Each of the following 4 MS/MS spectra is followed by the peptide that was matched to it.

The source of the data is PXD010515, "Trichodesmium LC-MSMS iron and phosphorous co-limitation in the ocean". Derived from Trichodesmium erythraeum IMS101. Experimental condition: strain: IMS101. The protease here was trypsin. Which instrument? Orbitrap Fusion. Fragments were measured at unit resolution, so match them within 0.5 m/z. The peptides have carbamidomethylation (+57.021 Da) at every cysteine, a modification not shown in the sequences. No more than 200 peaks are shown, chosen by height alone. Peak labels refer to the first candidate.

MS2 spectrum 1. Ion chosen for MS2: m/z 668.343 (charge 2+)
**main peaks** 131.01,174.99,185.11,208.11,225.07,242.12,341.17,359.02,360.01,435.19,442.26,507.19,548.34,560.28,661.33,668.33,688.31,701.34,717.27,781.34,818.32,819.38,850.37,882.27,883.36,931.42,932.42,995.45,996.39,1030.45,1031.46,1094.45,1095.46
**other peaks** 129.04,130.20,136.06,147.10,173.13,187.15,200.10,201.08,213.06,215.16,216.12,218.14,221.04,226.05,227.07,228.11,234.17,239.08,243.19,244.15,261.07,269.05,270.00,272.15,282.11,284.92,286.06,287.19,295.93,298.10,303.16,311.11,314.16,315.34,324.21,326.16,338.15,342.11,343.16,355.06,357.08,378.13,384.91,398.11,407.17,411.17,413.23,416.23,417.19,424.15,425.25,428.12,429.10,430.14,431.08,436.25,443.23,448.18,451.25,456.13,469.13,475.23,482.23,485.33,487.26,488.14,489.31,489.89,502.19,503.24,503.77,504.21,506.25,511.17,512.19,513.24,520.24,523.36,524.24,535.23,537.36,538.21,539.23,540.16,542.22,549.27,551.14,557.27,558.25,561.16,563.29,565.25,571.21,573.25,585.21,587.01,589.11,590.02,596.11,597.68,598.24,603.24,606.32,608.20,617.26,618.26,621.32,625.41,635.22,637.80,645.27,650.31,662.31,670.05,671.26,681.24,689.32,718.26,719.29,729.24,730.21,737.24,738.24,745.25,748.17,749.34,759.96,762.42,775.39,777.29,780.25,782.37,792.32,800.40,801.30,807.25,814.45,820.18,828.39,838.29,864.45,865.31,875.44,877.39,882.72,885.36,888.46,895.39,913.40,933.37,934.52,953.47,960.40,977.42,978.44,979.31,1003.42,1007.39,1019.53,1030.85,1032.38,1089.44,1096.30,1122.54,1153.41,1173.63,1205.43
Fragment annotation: 174.99 y1, 435.19 y3, 506.25 y4, 621.32 y5, 781.34 y6, 882.27 y7, 995.45 y8, 1094.45 y9, 242.12 b2, 341.17 b3, 417.19 y3-H2O, 977.42 y8-H2O, 225.07 b2-NH3, 324.21 b3-NH3, 1030.45 b9-H2O, 782.37 y6 isotope, 996.39 y8 isotope, 1095.46 y9 isotope
Rank 1: LQVLTCDAM[Oxidation]LR (almost certain)

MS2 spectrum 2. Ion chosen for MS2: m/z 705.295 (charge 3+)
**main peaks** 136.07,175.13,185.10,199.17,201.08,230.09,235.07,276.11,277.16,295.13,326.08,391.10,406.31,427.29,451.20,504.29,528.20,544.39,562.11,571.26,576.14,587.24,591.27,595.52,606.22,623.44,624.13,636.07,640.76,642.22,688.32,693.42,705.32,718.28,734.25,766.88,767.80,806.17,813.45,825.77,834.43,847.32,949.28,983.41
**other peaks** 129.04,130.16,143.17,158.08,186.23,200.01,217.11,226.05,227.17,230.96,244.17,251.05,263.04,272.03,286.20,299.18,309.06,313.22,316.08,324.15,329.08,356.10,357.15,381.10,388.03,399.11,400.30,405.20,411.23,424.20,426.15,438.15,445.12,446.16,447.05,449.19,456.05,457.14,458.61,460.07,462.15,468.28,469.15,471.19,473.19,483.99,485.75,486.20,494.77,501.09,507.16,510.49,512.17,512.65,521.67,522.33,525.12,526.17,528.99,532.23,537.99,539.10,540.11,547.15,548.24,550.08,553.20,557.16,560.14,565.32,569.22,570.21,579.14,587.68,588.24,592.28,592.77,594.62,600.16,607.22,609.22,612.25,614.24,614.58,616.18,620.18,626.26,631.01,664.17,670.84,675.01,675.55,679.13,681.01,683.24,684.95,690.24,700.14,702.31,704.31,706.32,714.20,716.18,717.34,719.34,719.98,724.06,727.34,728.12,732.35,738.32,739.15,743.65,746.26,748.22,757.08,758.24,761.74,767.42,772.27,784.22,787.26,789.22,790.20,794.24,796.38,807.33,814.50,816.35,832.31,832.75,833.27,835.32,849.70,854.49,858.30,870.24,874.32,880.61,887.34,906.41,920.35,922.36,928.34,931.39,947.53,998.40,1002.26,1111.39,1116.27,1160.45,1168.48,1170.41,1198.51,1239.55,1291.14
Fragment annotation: 175.13 y1, 276.11 y2, 391.10 y3, 504.29 y4, 591.27 y5, 834.43 y7, 949.28 y8, 532.23 y9++, 690.24 y12++, 263.04 b2, 526.17 b9++, 640.76 b11++, 816.35 y7-H2O, 931.39 y8-H2O, 1160.45 y10-H2O, 570.21 b5-H2O, 718.28 b6-NH3, 832.31 b7-NH3, 235.07 a2, 592.28 y5 isotope, 719.34 b6-NH3 isotope, 835.32 y7 isotope
Rank 1: DFPNNFNSDNDENSLDTR (highly likely)

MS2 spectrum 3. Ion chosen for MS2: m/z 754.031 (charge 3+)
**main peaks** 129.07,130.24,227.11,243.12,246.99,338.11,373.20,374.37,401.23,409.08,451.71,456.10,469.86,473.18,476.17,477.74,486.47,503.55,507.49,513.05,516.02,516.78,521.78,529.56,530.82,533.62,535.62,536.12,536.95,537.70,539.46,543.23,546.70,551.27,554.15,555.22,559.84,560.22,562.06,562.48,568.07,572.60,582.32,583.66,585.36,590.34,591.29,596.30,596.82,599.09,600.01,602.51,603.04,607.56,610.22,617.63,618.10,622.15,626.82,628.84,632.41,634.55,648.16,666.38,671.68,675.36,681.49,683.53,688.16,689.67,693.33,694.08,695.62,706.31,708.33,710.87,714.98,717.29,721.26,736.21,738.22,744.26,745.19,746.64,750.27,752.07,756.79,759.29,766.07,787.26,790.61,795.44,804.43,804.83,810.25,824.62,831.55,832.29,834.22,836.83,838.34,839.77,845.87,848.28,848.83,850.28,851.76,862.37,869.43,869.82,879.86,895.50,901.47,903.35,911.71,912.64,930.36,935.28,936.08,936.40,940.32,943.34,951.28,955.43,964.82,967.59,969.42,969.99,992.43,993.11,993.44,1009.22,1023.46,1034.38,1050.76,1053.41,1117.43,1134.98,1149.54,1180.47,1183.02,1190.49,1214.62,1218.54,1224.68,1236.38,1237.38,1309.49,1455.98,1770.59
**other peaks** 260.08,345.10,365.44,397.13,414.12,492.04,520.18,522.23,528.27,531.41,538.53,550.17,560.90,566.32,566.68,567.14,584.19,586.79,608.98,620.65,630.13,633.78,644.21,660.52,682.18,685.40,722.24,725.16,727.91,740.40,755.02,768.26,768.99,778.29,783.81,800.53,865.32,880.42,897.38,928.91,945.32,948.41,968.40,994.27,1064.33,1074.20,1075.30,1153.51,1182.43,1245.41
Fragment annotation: 721.26 y6, 895.50 y8, 759.29 y13++, 879.86 y15++, 260.08 b2, 373.20 b3, 744.26 b6, 683.53 b11++, 862.37 b15++, 722.24 y6 isotope, 745.19 b6 isotope
Rank 1: MKLEEINQNQHSSLATM[Oxidation]NR (highly likely)

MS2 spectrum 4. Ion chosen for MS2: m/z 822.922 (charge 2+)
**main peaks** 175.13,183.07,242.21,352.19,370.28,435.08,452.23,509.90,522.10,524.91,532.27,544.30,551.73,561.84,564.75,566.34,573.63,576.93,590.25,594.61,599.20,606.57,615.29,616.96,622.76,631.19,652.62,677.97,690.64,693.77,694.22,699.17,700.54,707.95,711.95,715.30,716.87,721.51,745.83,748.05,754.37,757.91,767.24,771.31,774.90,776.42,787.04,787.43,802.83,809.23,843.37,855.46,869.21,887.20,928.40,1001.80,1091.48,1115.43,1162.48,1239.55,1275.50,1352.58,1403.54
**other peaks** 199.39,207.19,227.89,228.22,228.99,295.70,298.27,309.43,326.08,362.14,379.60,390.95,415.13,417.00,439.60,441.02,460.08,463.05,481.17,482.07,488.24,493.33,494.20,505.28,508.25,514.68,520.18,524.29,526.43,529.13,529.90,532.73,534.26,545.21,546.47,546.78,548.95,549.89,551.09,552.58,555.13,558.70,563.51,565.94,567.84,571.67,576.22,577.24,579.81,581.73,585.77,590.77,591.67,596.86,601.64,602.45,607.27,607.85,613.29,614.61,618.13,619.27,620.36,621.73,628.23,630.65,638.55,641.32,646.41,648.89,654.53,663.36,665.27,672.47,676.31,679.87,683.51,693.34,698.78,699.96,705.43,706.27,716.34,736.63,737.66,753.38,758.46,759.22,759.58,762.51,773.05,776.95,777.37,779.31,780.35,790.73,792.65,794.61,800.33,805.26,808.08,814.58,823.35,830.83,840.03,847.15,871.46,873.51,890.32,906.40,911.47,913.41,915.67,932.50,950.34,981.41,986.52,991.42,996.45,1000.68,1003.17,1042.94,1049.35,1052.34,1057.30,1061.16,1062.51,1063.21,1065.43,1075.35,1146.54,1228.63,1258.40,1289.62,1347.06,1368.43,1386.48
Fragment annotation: 590.25 y5, 928.40 y8, 1091.48 y9, 1162.48 y10, 1275.50 y11, 242.21 b2, 370.28 b3, 911.47 y8-NH3, 352.19 b3-H2O, 787.43 b7-NH3, 1239.55 b11-NH3, 526.43 a5
Rank 1: IQQLAYSHNNSLEK (highly likely)